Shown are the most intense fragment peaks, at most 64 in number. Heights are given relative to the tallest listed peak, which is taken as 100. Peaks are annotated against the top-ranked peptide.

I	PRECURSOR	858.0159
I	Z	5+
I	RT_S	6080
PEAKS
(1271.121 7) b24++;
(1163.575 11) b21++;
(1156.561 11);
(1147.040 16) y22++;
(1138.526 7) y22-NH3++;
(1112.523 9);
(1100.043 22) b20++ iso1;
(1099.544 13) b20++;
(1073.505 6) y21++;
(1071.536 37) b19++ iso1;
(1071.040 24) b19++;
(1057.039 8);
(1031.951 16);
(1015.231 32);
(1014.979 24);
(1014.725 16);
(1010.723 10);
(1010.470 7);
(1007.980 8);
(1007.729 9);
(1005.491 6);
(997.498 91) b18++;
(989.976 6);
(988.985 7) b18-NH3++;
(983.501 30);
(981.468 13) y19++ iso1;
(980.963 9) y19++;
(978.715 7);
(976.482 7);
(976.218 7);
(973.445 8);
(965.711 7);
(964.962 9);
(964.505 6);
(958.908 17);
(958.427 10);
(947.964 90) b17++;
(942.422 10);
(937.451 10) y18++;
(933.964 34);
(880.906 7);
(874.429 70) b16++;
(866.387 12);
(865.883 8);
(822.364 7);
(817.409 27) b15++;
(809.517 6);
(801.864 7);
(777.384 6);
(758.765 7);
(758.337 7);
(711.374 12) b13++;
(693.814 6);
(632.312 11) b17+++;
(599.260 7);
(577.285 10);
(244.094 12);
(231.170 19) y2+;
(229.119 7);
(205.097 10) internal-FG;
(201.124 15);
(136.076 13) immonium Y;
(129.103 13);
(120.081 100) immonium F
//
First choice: DAVRSGAYGQLFRPDNFVFGQSGAGNNWAKGHYTEGAELV
Confidence: high, 90%
Other possibilities: none
Modified residues: none
Theoretical neutral mass: 4285.0366 Da
Error: +1.5 ppm
Residues whose order the peaks leave open: D1-R13, P14-D15, G23-A24, G25-E38, L39-V40

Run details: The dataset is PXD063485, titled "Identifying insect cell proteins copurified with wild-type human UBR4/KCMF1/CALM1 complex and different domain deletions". The sample originates from Trichoplusia ni. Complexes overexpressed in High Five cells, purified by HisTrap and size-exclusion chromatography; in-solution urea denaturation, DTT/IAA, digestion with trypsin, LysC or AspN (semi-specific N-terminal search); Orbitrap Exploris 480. The sample: strain: High Five cells; material: purified recombinant human UBR4/KCMF1/CALM1 complex with copurified insect proteins; extract: HisTrap affinity and size-exclusion purification. Enzyme used for proteolysis: Asp-N. Instrument: Orbitrap Exploris 480, HCD.